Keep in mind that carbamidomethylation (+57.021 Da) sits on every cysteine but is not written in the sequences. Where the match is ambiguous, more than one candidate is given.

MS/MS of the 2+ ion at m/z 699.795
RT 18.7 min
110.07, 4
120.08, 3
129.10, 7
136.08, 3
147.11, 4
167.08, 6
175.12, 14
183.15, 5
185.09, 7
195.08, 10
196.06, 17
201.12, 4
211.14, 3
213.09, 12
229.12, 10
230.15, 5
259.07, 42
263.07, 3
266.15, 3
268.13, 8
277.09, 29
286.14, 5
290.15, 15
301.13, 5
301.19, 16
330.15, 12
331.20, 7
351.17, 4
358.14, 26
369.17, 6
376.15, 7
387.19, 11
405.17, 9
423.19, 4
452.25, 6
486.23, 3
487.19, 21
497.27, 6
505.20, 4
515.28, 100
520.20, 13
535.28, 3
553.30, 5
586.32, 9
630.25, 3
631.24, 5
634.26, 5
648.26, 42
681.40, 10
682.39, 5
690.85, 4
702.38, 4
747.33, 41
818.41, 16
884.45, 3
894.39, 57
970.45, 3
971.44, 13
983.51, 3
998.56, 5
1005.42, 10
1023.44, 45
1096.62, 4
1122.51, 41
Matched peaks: y1 +R 175.12, y2 +D 290.15, y3 +D 405.17, y4 +D 520.20, y5 +Q 648.26, y6 +V 747.33, y7 +F 894.39, y8 +E 1023.44, y9 +V 1122.51, b2 +EM(+15.99) 277.09, b3 +V 376.15, b4 +E 505.20, y5-H2O 630.25, y5-NH3 631.24, y8-H2O 1005.42, b2-CH4SO 213.09, b2-H2O 259.07, b3-H2O 358.14, b4-H2O 487.19, b5-H2O 634.26, int VE-CO 201.12, int VE 229.12, F immonium 120.08
Best match: EM(+15.99)VEFVQDDDR (secure)
Explained intensity: 56%; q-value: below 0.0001; Precursor neutral mass: 1397.575 Da; Stretches of unproven order: E1-M2

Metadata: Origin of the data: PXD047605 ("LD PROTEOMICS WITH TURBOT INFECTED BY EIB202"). Biological source: Scophthalmus maximus. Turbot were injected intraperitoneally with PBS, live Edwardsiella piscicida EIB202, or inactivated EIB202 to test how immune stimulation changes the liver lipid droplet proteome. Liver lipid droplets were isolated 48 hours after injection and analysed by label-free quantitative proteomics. Conditions of this sample: material: liver lipid droplets; time: 48 hours post-injection; treatment: PBS injection (control). For digestion, trypsin was used. The spectra come from Q Exactive HF, and fragmentation was by HCD.